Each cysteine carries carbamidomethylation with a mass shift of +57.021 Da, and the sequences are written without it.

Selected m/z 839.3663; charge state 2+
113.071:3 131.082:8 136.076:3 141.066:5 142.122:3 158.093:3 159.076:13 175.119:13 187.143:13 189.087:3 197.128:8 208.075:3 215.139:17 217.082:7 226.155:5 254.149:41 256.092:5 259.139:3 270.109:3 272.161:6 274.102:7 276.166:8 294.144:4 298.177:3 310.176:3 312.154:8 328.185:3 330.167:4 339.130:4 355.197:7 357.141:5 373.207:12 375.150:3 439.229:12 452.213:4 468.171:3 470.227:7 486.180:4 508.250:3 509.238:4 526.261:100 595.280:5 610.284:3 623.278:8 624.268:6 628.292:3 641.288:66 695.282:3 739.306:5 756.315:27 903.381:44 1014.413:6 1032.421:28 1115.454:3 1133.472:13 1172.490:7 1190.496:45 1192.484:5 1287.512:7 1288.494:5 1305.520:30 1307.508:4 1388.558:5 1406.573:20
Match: GTLTDGTEFDN[+0.9840]SYTR 0.99
Modified residues: deamidation on N11; Monoisotopic mass: 1676.7166 Da; Matched intensity: 89%; Cleavages seen: 13 of 14; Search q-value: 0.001
Fragment assignments: 131.082 (a2); 136.076 (Imm-Y); 141.066 (b2-H2O); 158.093 (y1-NH3); 159.076 (b2); 175.119 (y1); 187.143 (internal TL-CO); 189.087 (internal TD-CO); 197.128 (internal TL-H2O); 215.139 (internal TL); 217.082 (internal TD); 254.149 (b3-H2O); 256.092 (internal TDG-H2O); 259.139 (y2-NH3); 272.161 (b3); 274.102 (internal TDG); 276.166 (y2); 312.154 (internal LTD-H2O); 330.167 (internal LTD); 355.197 (b4-H2O); 373.207 (b4); 375.150 (internal TDGT); 439.229 (y3); 470.227 (b5-H2O); 508.250 (y4-H2O); 509.238 (y4-NH3); 526.261 (y4); 623.278 (y5-H2O); 628.292 (b7-H2O); 641.288 (y5); 756.315 (y6); 903.381 (y7); 1014.413 (y8-H2O); 1032.421 (y8); 1115.454 (y9-H2O); 1133.472 (y9); 1172.490 (y10-H2O); 1190.496 (y10); 1287.512 (y11-H2O); 1288.494 (y11-NH3); 1305.520 (y11); 1388.558 (y12-H2O); 1406.573 (y12)

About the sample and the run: Digestion protease: trypsin. Acquisition: HCD on Q Exactive.